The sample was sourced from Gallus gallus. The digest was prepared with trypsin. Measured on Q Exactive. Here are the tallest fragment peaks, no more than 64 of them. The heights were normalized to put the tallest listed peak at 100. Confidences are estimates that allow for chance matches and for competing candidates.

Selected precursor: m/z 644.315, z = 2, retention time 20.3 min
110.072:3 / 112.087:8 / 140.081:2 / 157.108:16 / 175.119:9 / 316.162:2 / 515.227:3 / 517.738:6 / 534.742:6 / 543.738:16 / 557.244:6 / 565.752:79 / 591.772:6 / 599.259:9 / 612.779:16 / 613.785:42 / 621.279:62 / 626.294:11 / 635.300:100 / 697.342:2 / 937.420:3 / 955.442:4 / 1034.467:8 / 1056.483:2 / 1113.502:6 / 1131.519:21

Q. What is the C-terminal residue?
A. Arginine, written R.

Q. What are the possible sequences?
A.
1. RPPGASMGSGGTGR | firm

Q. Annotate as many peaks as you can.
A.
175.119: y1
937.420: y11
1034.467: y12
517.738: y12++
1131.519: y13
697.342: b7
955.442: b11
1056.483: b12
1113.502: b13
157.108: y1-H2O
316.162: y3-NH3
635.300: parent-H2O++
112.087: imm. R-NH3

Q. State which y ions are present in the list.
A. y1, y11, y12 and y13.

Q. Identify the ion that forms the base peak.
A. m/z 635.300 is assigned as parent-H2O++, that is, the whole peptide after loss of water.

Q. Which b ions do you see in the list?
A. b7, b11, b12 and b13.